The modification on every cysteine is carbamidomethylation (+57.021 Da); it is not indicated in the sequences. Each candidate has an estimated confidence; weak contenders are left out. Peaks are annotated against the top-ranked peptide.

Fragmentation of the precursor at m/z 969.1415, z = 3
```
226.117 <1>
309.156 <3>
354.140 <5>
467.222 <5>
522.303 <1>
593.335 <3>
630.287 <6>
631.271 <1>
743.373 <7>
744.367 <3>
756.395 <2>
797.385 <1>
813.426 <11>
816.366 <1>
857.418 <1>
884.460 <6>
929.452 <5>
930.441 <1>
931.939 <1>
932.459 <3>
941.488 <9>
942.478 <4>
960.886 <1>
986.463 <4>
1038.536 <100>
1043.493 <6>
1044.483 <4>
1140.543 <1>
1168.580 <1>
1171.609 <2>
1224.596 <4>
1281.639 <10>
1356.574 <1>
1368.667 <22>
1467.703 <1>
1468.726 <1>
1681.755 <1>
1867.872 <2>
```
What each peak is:
- 522.303: y4
- 593.335: y5 +A
- 756.395: y6 +Y
- 813.426: y7 +G
- 884.460: y8 +A
- 941.488: y9 +G
- 1038.536: y10 +P
- 1224.596: y11 +W
- 1281.639: y12 +G
- 1368.667: y13 +S
- 354.140: b3 +SEH
- 467.222: b4 +I
- 630.287: b5 +Y
- 743.373: b6 +I
- 929.452: b7 +W
- 986.463: b8 +G
- 1043.493: b9 +G
- 1140.543: b10 +P
- 1867.872: b17
- 226.117: int(PGA)
- 309.156: int(PPN)
Plausible peptides:
1) SEHIYIWGGPPNSVSGWPGAGYAYLAR, 99%
Elemental formula: C136H189N35O37
Precursor mass error: +1.5 ppm
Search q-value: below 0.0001
Species: Sordaria macrospora
Observed mass: 2904.403 Da

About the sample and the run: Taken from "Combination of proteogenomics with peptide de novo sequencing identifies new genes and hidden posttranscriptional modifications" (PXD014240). organism=Sordaria macrospora. Conditions of this sample: strain: R19027 (wild type); genotype: wild type; genome: PRJNA391581; material: mycelium; time: 7 days; medium: BMM liquid medium; method: trypsin digestion, pH 8. The proteins had been digested by trypsin.